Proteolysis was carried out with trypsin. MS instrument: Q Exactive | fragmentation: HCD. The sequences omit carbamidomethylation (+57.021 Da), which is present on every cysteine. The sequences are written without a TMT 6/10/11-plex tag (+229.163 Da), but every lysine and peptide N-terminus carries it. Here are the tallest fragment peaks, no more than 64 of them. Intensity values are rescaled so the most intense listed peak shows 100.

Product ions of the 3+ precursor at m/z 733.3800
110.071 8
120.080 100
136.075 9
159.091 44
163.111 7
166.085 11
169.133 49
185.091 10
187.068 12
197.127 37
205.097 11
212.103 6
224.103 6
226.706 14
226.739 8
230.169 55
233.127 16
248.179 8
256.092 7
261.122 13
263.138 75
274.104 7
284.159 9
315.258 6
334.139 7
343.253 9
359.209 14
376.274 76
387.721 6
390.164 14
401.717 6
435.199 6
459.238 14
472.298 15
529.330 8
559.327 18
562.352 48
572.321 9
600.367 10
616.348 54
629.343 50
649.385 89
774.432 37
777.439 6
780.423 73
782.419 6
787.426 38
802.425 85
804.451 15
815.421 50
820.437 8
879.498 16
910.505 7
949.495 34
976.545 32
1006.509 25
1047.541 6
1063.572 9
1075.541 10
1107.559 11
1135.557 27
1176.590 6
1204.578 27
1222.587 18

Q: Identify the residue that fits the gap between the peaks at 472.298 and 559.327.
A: Gap of 87.029 observed, consistent with residue mass 87.032 for serine (S).

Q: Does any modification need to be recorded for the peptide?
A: No, none.

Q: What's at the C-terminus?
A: Lysine, written K.

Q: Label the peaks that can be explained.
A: 376.274 y1, 562.352 y2, 649.385 y3, 780.423 y4, 879.498 y5, 976.545 y6, 1063.572 y7, 359.209 b1, 472.298 b2, 559.327 b3, 616.348 b4, 802.425 b5, 949.495 b6, 1006.509 b7, 1135.557 b8, 1222.587 b9, 1204.578 b9-H2O, 774.432 a5, 1107.559 a8, 169.133 PV-CO internal, 185.091 SP internal, 187.068 GE internal, 197.127 PV internal, 205.097 FG internal, 256.092 GES-H2O internal, 274.104 GES internal, 284.159 SPV internal, 334.139 FGE internal, 120.080 F immonium, 159.091 W immonium, 230.169 tag ion

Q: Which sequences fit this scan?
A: ELSGWFGESPVMSWK
Confidence in the match: 99%

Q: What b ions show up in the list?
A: b1, b2, b3, b4, b5, b6, b7, b8 and b9.

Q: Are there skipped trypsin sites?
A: None were missed.

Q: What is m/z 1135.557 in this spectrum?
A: The annotation at m/z 1135.557 is b8, which stands for the first 8 residues (ELSGWFGE), charge 1+.

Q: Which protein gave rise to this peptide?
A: FAD/NAD(P)-binding oxidoreductase family protein (F11F8_15, Q9SF45), residues 399 to 413.